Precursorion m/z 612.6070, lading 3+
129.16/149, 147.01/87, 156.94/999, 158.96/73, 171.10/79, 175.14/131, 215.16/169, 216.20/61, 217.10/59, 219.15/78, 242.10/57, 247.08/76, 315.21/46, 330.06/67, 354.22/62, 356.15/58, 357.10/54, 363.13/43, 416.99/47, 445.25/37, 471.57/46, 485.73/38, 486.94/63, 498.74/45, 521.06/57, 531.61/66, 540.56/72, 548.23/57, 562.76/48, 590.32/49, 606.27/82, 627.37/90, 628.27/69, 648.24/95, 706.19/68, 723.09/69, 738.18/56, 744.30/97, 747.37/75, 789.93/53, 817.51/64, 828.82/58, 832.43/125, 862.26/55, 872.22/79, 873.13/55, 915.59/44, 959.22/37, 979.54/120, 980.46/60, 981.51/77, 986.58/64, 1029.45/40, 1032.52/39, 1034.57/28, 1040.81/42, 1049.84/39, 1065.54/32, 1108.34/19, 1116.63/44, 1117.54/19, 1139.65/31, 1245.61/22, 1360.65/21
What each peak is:
y(1) +R: 175.14
y(5): 627.37
y(9): 1029.45
y(10) +S: 1116.63
y(11) +E: 1245.61
y(12) +D: 1360.65
y(14) 2+ +MS: 789.93
b(2) +IG: 171.10
y(2) 2+ or y(1)-H2O: 156.94
y(10) iso1: 1117.54
Sequences that fit:
- IGSMSDESDSSLSEVHR (confident, 99%)
Modified residues: none
Theoretical neutral mass: 1834.8003 Da
Bonds covered: 8 of 16
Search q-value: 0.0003
Organism: Mus musculus
Order not fixed by the main ion series: I1-G2, M4-S5, D9-L12, S13-H16

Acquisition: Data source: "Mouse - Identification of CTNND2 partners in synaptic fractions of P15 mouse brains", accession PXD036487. organism=Mus musculus. The sample: strain: Swiss; material: brain synaptic membrane fraction; time: postnatal day 15. Protease used: trypsin. Spectra were recorded on Orbitrap Fusion using HCD fragmentation. Expect fragment mass errors of up to 0.5 m/z.